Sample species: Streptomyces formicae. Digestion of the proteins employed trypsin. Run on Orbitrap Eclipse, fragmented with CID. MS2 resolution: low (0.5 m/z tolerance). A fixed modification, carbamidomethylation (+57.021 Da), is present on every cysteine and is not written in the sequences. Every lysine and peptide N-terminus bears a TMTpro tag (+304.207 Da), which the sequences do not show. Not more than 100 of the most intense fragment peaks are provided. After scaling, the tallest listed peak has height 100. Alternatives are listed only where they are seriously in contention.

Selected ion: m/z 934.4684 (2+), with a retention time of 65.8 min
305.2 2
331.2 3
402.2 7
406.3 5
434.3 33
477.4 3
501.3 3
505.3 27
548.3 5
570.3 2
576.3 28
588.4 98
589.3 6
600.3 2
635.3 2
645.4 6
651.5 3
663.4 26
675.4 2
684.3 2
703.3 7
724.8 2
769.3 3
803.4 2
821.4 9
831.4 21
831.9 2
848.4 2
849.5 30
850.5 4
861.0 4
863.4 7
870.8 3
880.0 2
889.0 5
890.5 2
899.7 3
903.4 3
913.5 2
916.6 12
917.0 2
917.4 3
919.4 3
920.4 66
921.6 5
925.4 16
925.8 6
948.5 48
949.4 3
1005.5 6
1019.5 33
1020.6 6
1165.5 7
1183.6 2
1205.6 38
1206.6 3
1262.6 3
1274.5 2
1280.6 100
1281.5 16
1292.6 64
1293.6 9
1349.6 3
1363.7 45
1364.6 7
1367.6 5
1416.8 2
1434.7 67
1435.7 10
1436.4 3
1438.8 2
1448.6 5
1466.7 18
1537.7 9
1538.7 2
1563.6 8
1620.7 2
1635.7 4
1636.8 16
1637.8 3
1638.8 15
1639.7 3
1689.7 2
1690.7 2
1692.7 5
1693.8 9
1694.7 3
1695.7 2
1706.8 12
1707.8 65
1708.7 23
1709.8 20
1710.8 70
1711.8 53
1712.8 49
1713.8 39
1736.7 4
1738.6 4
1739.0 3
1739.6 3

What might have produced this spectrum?
EAASWVGCDSVAVGR, very strong, 99%

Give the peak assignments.
  331.2 y_3
  402.2 y_4
  406.3 a_1
  434.3 b_1
  477.4 a_2
  501.3 y_5
  505.3 b_2
  548.3 a_3
  570.3 y_6-H2O
  576.3 b_3
  588.4 y_6
  589.3 y_6 13C
  635.3 a_4
  645.4 b_4-H2O
  663.4 b_4
  703.3 y_7
  821.4 a_5
  831.4 b_5-H2O
  849.5 b_5
  850.5 b_5 13C
  863.4 y_8
  903.4 y_9-NH3
  920.4 y_9
  921.6 y_9 13C
  925.4 precursor-H2O(2+)
  948.5 b_6
  949.4 b_6 13C
  1005.5 b_7
  1019.5 y_10
  1020.6 y_10 13C
  1165.5 b_8
  1205.6 y_11
  1206.6 y_11 13C
  1262.6 b_9-H2O
  1280.6 b_9
  1281.5 b_9 13C
  1292.6 y_12
  1293.6 y_12 13C
  1349.6 b_10-H2O
  1363.7 y_13
  1364.6 y_13 13C
  1367.6 b_10
  1416.8 y_14-H2O
  1434.7 y_14
  1435.7 y_14 13C
  1448.6 b_11-H2O
  1466.7 b_11
  1537.7 b_12
  1538.7 b_12 13C
  1636.8 b_13
  1637.8 b_13 13C
  1693.8 b_14
  1694.7 b_14 13C

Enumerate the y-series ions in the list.
y3, y4, y5, y6, y7, y8, y9, y10, y11, y12, y13 and y14.

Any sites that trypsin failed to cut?
No missed sites.

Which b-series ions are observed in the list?
b1, b2, b3, b4, b5, b6, b7, b8, b9, b10, b11, b12, b13 and b14.

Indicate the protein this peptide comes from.
Cytoplasmic protein (KY5_3171, A0A291Q921), residues 366 to 380.